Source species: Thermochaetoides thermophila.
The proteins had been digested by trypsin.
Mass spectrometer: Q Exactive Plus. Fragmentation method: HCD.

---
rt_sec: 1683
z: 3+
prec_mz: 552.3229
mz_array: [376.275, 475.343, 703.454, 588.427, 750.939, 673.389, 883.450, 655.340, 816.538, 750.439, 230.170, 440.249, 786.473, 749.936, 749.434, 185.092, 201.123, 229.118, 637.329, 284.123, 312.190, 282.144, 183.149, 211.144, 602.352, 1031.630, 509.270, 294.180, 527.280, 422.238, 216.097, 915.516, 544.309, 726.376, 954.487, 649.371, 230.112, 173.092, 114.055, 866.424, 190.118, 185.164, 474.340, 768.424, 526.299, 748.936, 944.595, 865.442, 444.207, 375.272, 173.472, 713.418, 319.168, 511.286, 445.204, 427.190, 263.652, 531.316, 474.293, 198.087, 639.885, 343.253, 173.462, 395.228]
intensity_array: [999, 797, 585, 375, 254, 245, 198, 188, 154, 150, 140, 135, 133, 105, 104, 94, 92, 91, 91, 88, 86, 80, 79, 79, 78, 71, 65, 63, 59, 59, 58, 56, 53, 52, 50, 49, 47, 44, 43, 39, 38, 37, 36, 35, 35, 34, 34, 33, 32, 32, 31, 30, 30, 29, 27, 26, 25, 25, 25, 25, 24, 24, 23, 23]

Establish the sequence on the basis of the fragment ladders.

For precursor m/z 552.3229 and charge 3+: neutral mass 1653.947 Da.

y ions: C-terminus first, starting mass water plus a proton (19.018):
y1 376.275: +357.257 = K(+229.16)
y2 475.343: +99.068 = V
y3 588.427: +113.084 = L/I
y4 703.454: +115.027 = D
y5 816.538: +113.084 = L/I
y6 944.595: +128.057 = Q
y7 1031.630: +87.035 = S
From the final y ion to the whole peptide (MH+): 623.32 = an unresolved gap

b series from the N-terminal end, starting value H+ (1.007):
b1 114.055: +113.048 = A with the terminal +42.01
b2 185.092: +71.037 = A
b3 282.144: +97.052 = P
b4 395.228: +113.084 = L/I

Joining the ladders at b 395.228 and y 1031.630: 229.10 = perhaps Q + T (order unknown)

Reading, N- to C-terminus: [Acetyl]-AAPL[229.10]SQLDLVK[TMT6plex] (unresolved stretches are given as masses). L stands for leucine or isoleucine, which have the same mass.

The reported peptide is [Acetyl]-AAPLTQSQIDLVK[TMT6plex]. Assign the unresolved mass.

Gap 229.10 -> TQ (229.106)
Total: 1653.950 Da calculated, 1653.947 Da from the precursor.

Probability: 0.99
Explained peaks: 114.055 b(1); 183.149 int PL-CO; 185.092 b(2); 198.087 int QS-H2O; 201.123 int ID-CO; 211.144 int PL; 216.097 int QS; 229.118 int ID; 230.112 int TQ; 230.170 tag ion; 282.144 b(3); 294.180 int PLT-H2O; 312.190 int PLT; 376.275 y(1); 395.228 b(4); 440.249 int PLTQ; 444.207 int SQID; 445.204 int TQSQ; 475.343 y(2); 527.280 int PLTQS; 588.427 y(3); 655.340 int PLTQSQ; 703.454 y(4); 816.538 y(5); 944.595 y(6); 1031.630 y(7)